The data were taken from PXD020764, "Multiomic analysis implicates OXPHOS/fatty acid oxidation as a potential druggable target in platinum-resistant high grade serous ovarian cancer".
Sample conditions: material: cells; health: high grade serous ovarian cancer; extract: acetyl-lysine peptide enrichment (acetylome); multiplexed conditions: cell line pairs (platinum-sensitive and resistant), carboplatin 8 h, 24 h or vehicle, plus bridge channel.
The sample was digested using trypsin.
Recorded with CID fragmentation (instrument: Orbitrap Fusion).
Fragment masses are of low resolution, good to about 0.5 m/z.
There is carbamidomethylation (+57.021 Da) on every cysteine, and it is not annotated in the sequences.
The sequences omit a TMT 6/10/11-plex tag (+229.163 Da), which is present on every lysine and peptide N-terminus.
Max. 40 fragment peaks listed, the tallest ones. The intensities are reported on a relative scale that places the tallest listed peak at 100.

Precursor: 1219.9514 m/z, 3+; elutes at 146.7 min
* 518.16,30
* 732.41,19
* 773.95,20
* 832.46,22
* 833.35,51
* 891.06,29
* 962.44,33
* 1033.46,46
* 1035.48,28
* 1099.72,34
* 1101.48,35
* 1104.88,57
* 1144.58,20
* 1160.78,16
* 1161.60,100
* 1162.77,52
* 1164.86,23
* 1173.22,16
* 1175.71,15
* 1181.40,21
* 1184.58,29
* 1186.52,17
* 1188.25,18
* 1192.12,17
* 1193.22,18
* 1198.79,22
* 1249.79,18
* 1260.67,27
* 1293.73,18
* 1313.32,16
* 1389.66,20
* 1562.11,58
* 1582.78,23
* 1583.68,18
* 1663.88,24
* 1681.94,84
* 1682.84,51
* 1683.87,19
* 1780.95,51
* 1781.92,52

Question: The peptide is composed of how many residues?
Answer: The peptide is 31 residues long.

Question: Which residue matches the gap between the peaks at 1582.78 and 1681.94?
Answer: Delta = 99.16; match: valine (V) (residue mass 99.07).

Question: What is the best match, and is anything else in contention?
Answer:
#1 YWSQQIEESTTVVTTQSAEVGAAETTLTELR - 99%

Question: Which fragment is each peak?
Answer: [(1161.60, "y_11"), (1681.94, "b_12"), (1562.11, "b_27-H2O 2+"), (1104.88, "y_10"), (1162.77, "y_11 iso1"), (1781.92, "b_13 iso1"), (1780.95, "b_13"), (833.35, "y_7"), (1682.84, "b_12 iso1"), (1033.46, "y_9"), (1099.72, "b_17 2+"), (962.44, "y_8"), (518.16, "y_4"), (891.06, "b_13 2+"), (1035.48, "b_6"), (1260.67, "y_12"), (1663.88, "b_12-H2O"), (1582.78, "b_11"), (1144.58, "y_11-NH3"), (1389.66, "y_13"), (732.41, "y_6"), (1583.68, "b_11 iso1"), (1293.73, "b_8"), (1313.32, "b_22 2+")]

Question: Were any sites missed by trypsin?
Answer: The peptide contains none.

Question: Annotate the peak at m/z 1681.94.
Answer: Identity of m/z 1681.94: b_12 - the first 12 residues (YWSQQIEESTTV), charge 1+.

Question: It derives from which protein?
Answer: Keratin, type I cytoskeletal 18 (KRT18, P05783), residues 270 to 300.